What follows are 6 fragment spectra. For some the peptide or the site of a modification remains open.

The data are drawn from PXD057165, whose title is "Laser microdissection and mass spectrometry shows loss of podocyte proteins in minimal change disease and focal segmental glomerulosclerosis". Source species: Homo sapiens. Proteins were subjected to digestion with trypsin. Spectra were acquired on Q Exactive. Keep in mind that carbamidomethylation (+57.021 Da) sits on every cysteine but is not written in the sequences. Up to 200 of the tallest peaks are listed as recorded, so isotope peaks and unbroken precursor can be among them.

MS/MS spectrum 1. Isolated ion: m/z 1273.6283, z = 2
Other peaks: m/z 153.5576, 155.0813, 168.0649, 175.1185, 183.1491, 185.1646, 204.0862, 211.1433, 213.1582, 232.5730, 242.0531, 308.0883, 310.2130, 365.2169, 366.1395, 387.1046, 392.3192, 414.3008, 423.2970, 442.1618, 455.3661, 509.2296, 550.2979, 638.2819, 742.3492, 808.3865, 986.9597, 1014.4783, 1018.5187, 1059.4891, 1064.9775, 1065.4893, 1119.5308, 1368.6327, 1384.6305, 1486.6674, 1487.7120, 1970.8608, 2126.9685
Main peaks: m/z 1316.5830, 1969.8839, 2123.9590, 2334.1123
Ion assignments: {"175.1185": "y1 +R", "742.3492": "y7", "1059.4891": "y10 +P[+15.9949]GF", "1316.5830": "y13 +P[+15.9949]GS", "1969.8839": "y20", "2123.9590": "y22 +PG", "2334.1123": "y24 +PL", "213.1582": "b2 +IV", "310.2130": "b3 +P", "423.2970": "b4 +L", "185.1646": "a2", "155.0813": "internal-PG", "183.1491": "internal-PL-CO", "211.1433": "internal-PL", "365.2169": "internal-PLPG"}
ID: IVPLPGP[+15.9949]P[+15.9949]GAEGLP[+15.9949]GSP[+15.9949]GFP[+15.9949]GPQGDR, long shot or IVPLP[+15.9949]GPP[+15.9949]GAEGLP[+15.9949]GSP[+15.9949]GFP[+15.9949]GPQGDR, long shot
Localization is not certain.

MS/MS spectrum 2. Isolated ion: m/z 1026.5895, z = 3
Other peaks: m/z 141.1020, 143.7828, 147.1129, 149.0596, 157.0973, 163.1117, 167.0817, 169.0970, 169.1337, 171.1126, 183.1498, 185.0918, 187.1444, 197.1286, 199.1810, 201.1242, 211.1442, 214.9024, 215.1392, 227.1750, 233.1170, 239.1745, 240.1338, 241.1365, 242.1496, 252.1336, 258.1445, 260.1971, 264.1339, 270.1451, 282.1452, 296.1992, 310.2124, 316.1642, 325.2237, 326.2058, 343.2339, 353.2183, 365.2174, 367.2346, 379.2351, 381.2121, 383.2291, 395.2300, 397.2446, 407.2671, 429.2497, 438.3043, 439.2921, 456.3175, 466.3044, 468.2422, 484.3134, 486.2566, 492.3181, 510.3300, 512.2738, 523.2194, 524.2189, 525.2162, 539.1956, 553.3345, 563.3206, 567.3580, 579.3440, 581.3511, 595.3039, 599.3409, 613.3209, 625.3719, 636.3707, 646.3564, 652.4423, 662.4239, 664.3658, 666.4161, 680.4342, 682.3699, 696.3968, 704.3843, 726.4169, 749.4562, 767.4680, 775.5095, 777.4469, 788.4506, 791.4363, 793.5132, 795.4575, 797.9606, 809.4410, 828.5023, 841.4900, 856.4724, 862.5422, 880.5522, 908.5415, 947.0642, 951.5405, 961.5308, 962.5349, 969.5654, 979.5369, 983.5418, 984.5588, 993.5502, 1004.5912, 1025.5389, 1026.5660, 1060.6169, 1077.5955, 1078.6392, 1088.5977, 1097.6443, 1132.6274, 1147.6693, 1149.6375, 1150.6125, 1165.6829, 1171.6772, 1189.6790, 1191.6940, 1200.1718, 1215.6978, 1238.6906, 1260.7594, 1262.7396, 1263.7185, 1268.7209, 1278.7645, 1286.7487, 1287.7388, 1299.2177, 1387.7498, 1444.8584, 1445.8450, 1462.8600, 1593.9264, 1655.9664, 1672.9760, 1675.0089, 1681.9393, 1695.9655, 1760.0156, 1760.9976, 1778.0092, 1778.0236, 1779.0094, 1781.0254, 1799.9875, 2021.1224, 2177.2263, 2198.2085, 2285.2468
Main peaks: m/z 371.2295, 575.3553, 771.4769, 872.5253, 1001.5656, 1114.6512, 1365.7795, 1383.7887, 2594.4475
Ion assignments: none
ID: no reliable match

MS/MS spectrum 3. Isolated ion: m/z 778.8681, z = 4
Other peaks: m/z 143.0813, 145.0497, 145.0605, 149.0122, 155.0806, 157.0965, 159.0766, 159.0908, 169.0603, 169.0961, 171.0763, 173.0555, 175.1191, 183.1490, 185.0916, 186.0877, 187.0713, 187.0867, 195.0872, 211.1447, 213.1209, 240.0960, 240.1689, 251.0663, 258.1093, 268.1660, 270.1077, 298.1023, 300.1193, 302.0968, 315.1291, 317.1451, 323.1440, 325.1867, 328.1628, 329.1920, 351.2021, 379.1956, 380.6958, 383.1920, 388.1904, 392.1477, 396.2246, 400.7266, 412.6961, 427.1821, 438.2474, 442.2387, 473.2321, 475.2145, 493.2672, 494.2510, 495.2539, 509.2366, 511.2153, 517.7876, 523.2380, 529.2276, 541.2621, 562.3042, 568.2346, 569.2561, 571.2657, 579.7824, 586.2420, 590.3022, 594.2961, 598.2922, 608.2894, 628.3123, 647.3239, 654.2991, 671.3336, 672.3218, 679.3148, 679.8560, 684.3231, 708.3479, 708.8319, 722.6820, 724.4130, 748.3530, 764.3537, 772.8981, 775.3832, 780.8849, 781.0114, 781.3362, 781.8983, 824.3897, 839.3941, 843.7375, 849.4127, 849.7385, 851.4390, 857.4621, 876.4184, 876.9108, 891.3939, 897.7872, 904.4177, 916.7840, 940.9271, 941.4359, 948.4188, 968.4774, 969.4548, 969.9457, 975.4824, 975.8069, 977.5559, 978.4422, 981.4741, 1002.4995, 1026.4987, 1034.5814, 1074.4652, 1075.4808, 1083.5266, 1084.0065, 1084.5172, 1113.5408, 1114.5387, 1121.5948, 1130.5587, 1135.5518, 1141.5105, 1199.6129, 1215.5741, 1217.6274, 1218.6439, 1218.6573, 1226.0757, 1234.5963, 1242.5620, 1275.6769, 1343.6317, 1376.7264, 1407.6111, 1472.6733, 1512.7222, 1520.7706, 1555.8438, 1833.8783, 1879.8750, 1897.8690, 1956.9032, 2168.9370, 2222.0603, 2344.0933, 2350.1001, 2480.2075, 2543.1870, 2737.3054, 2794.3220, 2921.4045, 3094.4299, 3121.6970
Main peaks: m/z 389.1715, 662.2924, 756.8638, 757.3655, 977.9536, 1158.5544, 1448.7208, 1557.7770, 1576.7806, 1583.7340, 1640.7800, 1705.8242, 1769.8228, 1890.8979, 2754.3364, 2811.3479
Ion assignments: {"175.1191": "y1 +R", "662.2924": "y6", "775.3832": "y7 +L", "388.1904": "y7²⁺", "1512.7222": "y15", "756.8638": "y15²⁺", "1640.7800": "y17 +GA", "1769.8228": "y18 +E", "1897.8690": "y19 +Q", "977.9536": "y20²⁺ +G", "2222.0603": "y23 +GPI", "2350.1001": "y24 +Q", "2754.3364": "y28", "2811.3479": "y29 +G", "173.0555": "b2 +GD", "302.0968": "b3 +E", "569.2561": "b6 +GPI", "891.3939": "b9 +GHQ", "948.4188": "b10 +G", "523.2380": "b11²⁺ +P", "1158.5544": "b12 +I", "579.7824": "b12²⁺", "1215.5741": "b13 +G", "608.2894": "b13²⁺", "1343.6317": "b14 +Q", "672.3218": "b14²⁺", "1472.6733": "b15 +E", "1226.0757": "b26²⁺", "328.1628": "y3-NH3", "598.2922": "y6-CH4SO", "968.4774": "y10-CH4SO", "1448.7208": "y15-CH4SO", "748.3530": "y15-NH3²⁺", "1576.7806": "y17-CH4SO", "1705.8242": "y18-CH4SO", "1833.8783": "y19-CH4SO", "1879.8750": "y19-H2O", "940.9271": "y19-NH3²⁺", "1890.8979": "y20-CH4SO", "2480.2075": "y26-CH4SO", "2737.3054": "y28-NH3", "2794.3220": "y29-NH3", "571.2657": "b12-NH3²⁺", "145.0605": "a2", "541.2621": "a6", "1130.5587": "a12", "143.0813": "internal-P[+15.9949]G-CO", "155.0806": "internal-GP", "159.0766": "internal-EG-CO", "169.0603": "internal-EG-H2O", "169.0961": "internal-AP", "171.0763": "internal-P[+15.9949]G", "183.1490": "internal-PI-CO", "186.0877": "internal-QG", "187.0713": "internal-EG", "195.0872": "internal-GH", "211.1447": "internal-PI", "240.0960": "internal-QE-H2O", "258.1093": "internal-QE", "268.1660": "internal-GPI", "315.1291": "internal-GQE", "323.1440": "internal-GHQ", "325.1867": "internal-GPIG", "396.2246": "internal-QGPI", "590.3022": "internal-PIGHQG", "757.3655": "y15²⁺ isotope", "941.4359": "y19-NH3²⁺ isotope"}
ID: GDEGPIGHQGPIGQEGAPGRP[+15.9949]GSP[+15.9949]GLP[+15.9949]GM[+15.9949]P[+15.9949]GR, long shot or GDEGPIGHQGPIGQEGAP[+15.9949]GRP[+15.9949]GSPGLP[+15.9949]GM[+15.9949]P[+15.9949]GR, long shot or GDEGPIGHQGPIGQEGAP[+15.9949]GRPGSP[+15.9949]GLP[+15.9949]GM[+15.9949]P[+15.9949]GR, long shot
Localization is not certain.

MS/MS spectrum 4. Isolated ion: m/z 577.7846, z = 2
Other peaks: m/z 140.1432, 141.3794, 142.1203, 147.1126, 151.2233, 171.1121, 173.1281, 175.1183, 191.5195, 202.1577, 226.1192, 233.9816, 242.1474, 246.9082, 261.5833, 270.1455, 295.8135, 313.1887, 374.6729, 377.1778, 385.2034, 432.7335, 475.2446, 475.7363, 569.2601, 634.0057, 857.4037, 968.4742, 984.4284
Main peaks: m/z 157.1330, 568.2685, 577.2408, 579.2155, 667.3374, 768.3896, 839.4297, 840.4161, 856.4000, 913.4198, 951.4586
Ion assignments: {"175.1183": "y1 +R", "856.4000": "y8", "913.4198": "y9 +G", "171.1121": "b2 +GL", "242.1474": "b3 +A", "569.2601": "parent-NH3²⁺", "226.1192": "internal-AGP", "857.4037": "y8 isotope"}
ID: GLAGPP[+15.9949]GM[+15.9949]P[+15.9949]GPR, long shot or GLAGP[+15.9949]P[+15.9949]GMP[+15.9949]GPR, long shot or GLAGPP[+15.9949]GMP[+15.9949]GP[+15.9949]R, long shot
Localization is not certain.

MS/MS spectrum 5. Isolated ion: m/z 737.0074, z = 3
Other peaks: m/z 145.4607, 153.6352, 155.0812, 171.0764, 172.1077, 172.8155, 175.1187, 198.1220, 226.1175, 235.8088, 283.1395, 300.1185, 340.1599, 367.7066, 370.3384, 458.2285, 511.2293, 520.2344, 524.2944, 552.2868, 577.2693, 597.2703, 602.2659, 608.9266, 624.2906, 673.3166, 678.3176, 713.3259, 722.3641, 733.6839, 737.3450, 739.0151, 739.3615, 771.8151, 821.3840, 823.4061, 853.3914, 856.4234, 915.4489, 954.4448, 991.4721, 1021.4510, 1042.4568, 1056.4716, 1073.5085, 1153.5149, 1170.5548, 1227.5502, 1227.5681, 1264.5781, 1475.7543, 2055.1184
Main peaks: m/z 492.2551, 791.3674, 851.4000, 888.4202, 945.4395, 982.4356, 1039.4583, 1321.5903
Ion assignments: {"175.1187": "y1 +R", "492.2551": "y4 +P[+15.9949]GF", "678.3176": "y6 +GE", "791.3674": "y7 +P[+15.9949]", "888.4202": "y8 +P", "945.4395": "y9 +G", "1073.5085": "y10 +Q", "1170.5548": "y11 +P", "1227.5681": "y12 +G", "552.2868": "b6", "722.3641": "b8 +P[+15.9949]G", "851.4000": "b9 +E", "982.4356": "b10 +M", "1039.4583": "b11 +G", "520.2344": "b11²⁺", "1264.5781": "b13 +PQ", "1321.5903": "b14 +G", "1056.4716": "y10-NH3", "1153.5149": "y11-NH3", "577.2693": "y11-NH3²⁺", "1021.4510": "b11-H2O", "511.2293": "b11-H2O²⁺", "524.2944": "a6", "823.4061": "a9", "954.4448": "a10", "155.0812": "internal-GP", "171.0764": "internal-P[+15.9949]G", "198.1220": "internal-PQ-CO", "226.1175": "internal-PQ", "283.1395": "internal-GPQ", "300.1185": "internal-P[+15.9949]GE", "340.1599": "internal-GPQG"}
ID: RGPP[+15.9949]GAP[+15.9949]GEMGPQGPP[+15.9949]GEP[+15.9949]GFR, likely

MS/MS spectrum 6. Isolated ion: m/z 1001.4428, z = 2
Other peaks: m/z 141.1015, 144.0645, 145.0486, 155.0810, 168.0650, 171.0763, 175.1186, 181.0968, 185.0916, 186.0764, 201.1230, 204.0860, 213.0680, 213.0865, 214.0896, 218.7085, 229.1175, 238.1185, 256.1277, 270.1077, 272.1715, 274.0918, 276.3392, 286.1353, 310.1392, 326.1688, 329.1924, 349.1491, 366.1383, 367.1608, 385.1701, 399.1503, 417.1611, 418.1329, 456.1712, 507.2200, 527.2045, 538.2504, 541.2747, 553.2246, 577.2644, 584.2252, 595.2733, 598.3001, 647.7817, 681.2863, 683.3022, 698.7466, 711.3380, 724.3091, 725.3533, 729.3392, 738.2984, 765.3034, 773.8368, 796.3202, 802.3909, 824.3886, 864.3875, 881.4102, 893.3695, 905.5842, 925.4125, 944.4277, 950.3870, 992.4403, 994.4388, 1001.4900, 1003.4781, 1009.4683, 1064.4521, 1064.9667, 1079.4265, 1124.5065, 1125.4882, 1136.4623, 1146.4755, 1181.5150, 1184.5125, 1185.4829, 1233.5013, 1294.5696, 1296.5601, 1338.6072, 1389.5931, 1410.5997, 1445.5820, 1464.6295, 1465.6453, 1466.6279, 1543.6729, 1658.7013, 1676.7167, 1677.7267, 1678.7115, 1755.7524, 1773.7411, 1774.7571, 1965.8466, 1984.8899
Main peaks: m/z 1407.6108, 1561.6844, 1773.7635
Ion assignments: {"175.1186": "y1 +R", "272.1715": "y2 +P", "329.1924": "y3 +G", "541.2747": "y5 +PD", "711.3380": "y7 +P[+15.9949]G", "824.3886": "y8 +P[+15.9949]", "881.4102": "y9 +G", "1009.4683": "y10 +Q", "1181.5150": "y12 +GD", "1294.5696": "y13 +P[+15.9949]", "647.7817": "y13²⁺", "1407.6108": "y14 +P[+15.9949]", "1464.6295": "y15 +G", "1561.6844": "y16 +P", "1676.7167": "y17 +D", "1773.7635": "y18 +P", "229.1175": "b2 +DI", "326.1688": "b3 +P", "538.2504": "b5 +DP", "595.2733": "b6 +G", "864.3875": "y9-NH3", "1389.5931": "y14-H2O", "724.3091": "y15-NH3²⁺", "1543.6729": "y16-H2O", "1658.7013": "y17-H2O", "1755.7524": "y18-H2O", "577.2644": "b6-H2O", "201.1230": "a2", "992.4403": "parent-H2O²⁺", "155.0810": "internal-PG", "171.0763": "internal-GP[+15.9949]", "185.0916": "internal-PD-CO", "213.0865": "internal-PD", "270.1077": "internal-DPG", "310.1392": "internal-PDP", "367.1608": "internal-PDPG", "399.1503": "internal-P[+15.9949]P[+15.9949]GD", "527.2045": "internal-P[+15.9949]P[+15.9949]GDQ", "553.2246": "internal-PGP[+15.9949]P[+15.9949]GD", "214.0896": "internal-PD isotope", "1465.6453": "y15 isotope", "1677.7267": "y17 isotope", "1774.7571": "y18 isotope"}
ID: DIPDPGP[+15.9949]P[+15.9949]GDQGP[+15.9949]P[+15.9949]GPDGPR, long shot or DIPDPGP[+15.9949]P[+15.9949]GDQGPP[+15.9949]GP[+15.9949]DGPR, long shot
Localization is not certain.